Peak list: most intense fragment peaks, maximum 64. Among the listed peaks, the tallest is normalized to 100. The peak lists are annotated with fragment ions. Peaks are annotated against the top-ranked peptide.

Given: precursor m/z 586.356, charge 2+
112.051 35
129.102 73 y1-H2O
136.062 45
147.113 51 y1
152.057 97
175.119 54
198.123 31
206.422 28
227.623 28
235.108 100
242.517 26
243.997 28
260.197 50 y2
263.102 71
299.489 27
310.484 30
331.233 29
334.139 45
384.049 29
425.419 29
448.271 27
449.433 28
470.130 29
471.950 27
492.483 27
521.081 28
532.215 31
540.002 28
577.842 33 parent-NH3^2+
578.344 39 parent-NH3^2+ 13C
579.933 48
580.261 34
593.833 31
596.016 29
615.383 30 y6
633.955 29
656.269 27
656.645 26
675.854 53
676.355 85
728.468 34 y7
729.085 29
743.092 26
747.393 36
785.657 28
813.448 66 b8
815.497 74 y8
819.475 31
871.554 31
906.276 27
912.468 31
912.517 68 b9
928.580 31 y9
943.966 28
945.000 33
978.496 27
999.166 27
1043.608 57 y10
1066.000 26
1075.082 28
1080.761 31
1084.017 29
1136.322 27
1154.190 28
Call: KDLSIANAVLK, firm
Calculated monoisotopic mass: 1170.6972 Da
Explained intensity: 25%
Backbone bonds with an ion: 8 of 10
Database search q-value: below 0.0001
From protein: FAS1 domain-containing protein (CHLRE_06g278170v5, A0A2K3DP33)
Organism: Chlamydomonas reinhardtii
Measured neutral mass: 1170.697 Da

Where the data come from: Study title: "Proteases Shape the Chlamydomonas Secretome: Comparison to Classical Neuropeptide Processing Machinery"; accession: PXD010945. The sample is from Chlamydomonas reinhardtii. Conditions of this sample: material: soluble secretome of mating gametes; extract: SDS-PAGE gel slice, tryptic digest. Proteins were digested with trypsin. Instrument: Orbitrap Fusion.